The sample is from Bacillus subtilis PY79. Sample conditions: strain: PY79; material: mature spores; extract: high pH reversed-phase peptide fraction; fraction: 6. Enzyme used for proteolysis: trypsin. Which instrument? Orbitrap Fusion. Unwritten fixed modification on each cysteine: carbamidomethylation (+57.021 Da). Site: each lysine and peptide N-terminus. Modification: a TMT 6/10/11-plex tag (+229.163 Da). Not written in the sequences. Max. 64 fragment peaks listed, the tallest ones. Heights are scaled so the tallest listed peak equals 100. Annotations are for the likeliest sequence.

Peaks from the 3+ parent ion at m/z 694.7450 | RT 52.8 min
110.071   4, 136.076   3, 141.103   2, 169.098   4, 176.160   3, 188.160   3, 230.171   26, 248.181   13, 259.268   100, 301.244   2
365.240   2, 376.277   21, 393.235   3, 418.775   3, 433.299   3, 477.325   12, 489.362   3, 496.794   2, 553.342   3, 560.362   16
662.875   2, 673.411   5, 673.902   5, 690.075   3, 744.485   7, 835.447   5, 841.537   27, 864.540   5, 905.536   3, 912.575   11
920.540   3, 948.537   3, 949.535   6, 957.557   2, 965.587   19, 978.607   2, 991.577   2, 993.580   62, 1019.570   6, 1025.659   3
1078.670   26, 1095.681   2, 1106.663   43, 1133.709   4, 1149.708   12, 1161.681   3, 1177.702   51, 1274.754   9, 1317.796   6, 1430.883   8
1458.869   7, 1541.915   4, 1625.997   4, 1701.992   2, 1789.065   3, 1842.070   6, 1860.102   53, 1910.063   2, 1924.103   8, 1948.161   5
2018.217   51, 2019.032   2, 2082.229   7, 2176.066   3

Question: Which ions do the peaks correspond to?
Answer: 376.28 y1 | 477.33 y2 | 905.54 y6 | 393.24 b1 | 864.54 b3 | 993.58 b4 | 1106.66 b5 | 1177.70 b6 | 1274.75 b7 | 1458.87 b9 | 560.36 y3-CH4SO | 744.49 y5-CH4SO | 841.54 y6-CH4SO | 912.58 y7-CH4SO | 1025.66 y8-CH4SO | 1626.00 y11-CH4SO | 1541.92 b10-CH4SO | 365.24 a1 | 965.59 a4 | 1078.67 a5 | 1149.71 a6 | 1430.88 a9 | 673.41 prec-CH4SO(3+) | 2082.23 prec | 136.08 imm(Y) | 230.17 cleaved tag

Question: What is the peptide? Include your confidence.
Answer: YNKEIAPALM[+15.9949]TK
How sure: confident, 99%
Lower-ranked matches: none